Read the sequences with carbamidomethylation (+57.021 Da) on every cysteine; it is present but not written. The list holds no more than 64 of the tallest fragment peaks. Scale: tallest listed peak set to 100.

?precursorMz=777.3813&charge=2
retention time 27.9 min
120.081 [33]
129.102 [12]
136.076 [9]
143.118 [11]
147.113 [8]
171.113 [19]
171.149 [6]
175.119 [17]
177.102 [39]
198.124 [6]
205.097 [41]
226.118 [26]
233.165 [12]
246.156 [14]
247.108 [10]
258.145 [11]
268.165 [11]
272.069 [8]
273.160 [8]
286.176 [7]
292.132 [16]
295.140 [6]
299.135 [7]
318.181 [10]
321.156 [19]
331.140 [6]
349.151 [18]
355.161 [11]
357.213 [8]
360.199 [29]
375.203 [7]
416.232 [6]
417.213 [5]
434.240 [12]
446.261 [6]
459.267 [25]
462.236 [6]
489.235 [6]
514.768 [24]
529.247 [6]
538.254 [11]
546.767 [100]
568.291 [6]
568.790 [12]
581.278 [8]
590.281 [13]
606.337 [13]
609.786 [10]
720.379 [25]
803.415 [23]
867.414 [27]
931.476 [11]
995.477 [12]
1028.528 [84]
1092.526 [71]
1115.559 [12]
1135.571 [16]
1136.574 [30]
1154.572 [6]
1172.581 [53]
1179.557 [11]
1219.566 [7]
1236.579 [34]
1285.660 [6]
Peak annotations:
175.12	y1 +R
246.16	y2 +A
360.20	y3 +N
459.27	y4 +V
606.34	y5 +F
720.38	y6 +N
867.41	y7 +M[Oxidation]
995.48	y8 +Q
1092.53	y9 +P
546.77	y9^2
1179.56	y10 +S
590.28	y10^2
1236.58	y11 +G
205.10	b2 +GF
318.18	b3 +I
375.20	b4 +G
462.24	b5 +S
803.42	y7-CH4SO
931.48	y8-CH4SO
1028.53	y9-CH4SO
514.77	y9-CH4SO^2
538.25	y9-NH3^2
1115.56	y10-CH4SO
581.28	y10-H2O^2
1172.58	y11-CH4SO
609.79	y11-H2O^2
1285.66	y12-CH4SO
177.10	a2
434.24	a5
143.12	int(IG-CO)
171.11	int(IG)
198.12	int(PQ-CO)
226.12	int(PQ)
258.15	int(IGS)
120.08	immonium F
Candidate: GFIGSPQM[Oxidation]NFVNAR - 99%
Mods: oxidation on M8; Chemical formula: C68H104N20O20S; Bond coverage: 12 of 13; Source protein: ABC transporter related protein (Cthe_1862, A3DGK4); Location: 233-246; Protein's organism: Acetivibrio thermocellus; Precursor neutral mass: 1552.748 Da; Residues whose order the peaks leave open: G1-F2

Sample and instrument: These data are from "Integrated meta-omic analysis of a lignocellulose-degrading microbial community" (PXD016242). Experimental condition: organism: SEM1b microbial consortium (Ruminiclostridium thermocellum, Coprothermobacter proteolyticus, Methanothermobacter thermautotrophicus and others); material: cells from culture; medium: spruce cellulose medium; time: 38 h. Proteins were proteolysed with trypsin. The fragmentation method was HCD, and the measurements were made on Q Exactive.